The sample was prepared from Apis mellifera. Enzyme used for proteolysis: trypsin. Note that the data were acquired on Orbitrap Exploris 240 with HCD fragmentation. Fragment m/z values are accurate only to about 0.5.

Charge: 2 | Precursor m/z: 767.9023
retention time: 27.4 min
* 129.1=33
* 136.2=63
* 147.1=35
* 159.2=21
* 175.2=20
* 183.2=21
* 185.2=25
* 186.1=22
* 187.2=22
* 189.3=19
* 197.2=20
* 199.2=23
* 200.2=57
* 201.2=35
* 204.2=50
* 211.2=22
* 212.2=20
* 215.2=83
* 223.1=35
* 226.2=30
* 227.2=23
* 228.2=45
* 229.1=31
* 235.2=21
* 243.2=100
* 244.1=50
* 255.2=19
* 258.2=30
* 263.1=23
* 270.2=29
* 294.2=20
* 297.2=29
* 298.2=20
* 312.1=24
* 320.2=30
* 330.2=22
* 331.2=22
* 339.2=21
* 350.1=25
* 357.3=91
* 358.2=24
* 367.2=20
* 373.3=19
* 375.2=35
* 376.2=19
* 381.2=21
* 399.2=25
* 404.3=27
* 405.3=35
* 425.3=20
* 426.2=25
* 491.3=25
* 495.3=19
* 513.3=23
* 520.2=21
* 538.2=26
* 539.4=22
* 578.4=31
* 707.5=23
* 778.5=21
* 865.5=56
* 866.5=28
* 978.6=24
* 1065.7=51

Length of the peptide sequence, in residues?
15 amino acid residues.

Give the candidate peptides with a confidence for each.
LENLSLSAESSSIGK
Reliability: 0.99

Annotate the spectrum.
y1-H2O (129.1), y1 (147.1), y2-NH3 (187.2), y2 (204.2), a2 (215.2), b2 (243.2), b3-H2O (339.2), b3 (357.3), b3 13C (358.2), y4 (404.3), y5 (491.3), y6 (578.4), y7 (707.5), y8 (778.5), y9 (865.5), y9 13C (866.5), y10 (978.6), y11 (1065.7)

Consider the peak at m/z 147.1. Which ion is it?
That's y1 at m/z 147.1, in other words the last residue (K), charge 1+.

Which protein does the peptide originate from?
WD repeat-containing protein 43 (LOC409353, A0A7M7GYA2), residues 401 to 415.

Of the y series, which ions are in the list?
y1, y2, y4, y5, y6, y7, y8, y9, y10 and y11.

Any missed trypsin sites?
Missed cleavages: none.